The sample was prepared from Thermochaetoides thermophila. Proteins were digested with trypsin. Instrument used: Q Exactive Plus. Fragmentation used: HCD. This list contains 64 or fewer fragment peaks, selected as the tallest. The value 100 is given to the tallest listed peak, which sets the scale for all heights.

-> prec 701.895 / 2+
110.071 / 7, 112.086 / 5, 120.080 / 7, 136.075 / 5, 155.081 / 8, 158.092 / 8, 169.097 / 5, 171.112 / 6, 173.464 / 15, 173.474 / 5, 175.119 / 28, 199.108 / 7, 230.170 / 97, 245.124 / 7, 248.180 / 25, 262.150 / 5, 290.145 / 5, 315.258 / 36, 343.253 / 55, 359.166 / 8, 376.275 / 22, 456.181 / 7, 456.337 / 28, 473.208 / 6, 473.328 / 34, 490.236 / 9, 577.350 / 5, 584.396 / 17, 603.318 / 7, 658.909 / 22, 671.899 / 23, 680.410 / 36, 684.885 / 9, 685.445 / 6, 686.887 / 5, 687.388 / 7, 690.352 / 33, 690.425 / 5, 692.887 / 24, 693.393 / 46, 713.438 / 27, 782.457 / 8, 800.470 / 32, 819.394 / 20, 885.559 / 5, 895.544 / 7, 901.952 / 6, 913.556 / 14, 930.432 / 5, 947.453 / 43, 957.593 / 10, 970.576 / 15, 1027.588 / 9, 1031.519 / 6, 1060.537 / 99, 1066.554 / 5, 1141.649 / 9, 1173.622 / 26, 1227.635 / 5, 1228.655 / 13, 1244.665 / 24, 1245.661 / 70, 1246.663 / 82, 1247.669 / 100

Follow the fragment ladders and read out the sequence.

Precursor: m/z 701.895; charge: 2+; neutral mass: 1401.775 Da.

Take water plus a proton (19.018) as the start and read the y series from the C-terminus:
y1 175.119: +156.101 = R
y2 262.150: +87.031 = S
y(n) 490.236: +228.086 = possibly M + P, or N + N (order not shown)
y(n) 603.318: +113.082 = L/I
y(n) 690.352: +87.034 = S
y(n) 819.394: +129.042 = E
y(n) 947.453: +128.059 = Q
y(n) 1060.537: +113.084 = L/I
Step from the last y ion to MH+: 342.25 = L/I with the terminal +229.16

Reading from the N-terminal end, the b series starts at a proton (1.007):
b1 343.253: +342.246 = L/I with the terminal +229.16
b2 456.337: +113.084 = L/I
b3 584.396: +128.059 = Q
b4 713.438: +129.042 = E
b5 800.470: +87.032 = S
b6 913.556: +113.086 = L/I
b7 970.576: +57.020 = G
b8 1027.588: +57.012 = G
b9 1141.649: +114.061 = N
Spacing between the final b ion and MH+ minus water: 243.12 = possibly R + S (order not shown)

The assignment is [+229.1629]-ILQESLGGNSR, and calculation gives its mass as 1401.778 Da. The mass differences alone cannot distinguish L from I.

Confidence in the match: confident, 99%
Assignments: {"y10": 1060.54, "cleaved tag": 230.17, "b1": 343.25, "y9": 947.45, "a1": 315.26, "y7": 690.35, "b5": 800.47, "b2": 456.34, "y1": 175.12, "b4": 713.44, "precursor-H2O²⁺": 692.89, "y8": 819.39, "b3": 584.40, "b7": 970.58, "b6": 913.56, "y5": 490.24, "b9": 1141.65, "b8": 1027.59, "y1-NH3": 158.09, "b5-H2O": 782.46, "y3-NH3": 359.17, "b6-H2O": 895.54, "y2-NH3": 245.12, "y6": 603.32, "y5-NH3": 473.21, "internal LG": 171.11, "a4": 685.45, "R-NH3 immonium": 112.09, "y9-NH3": 930.43, "y2": 262.15, "a6": 885.56}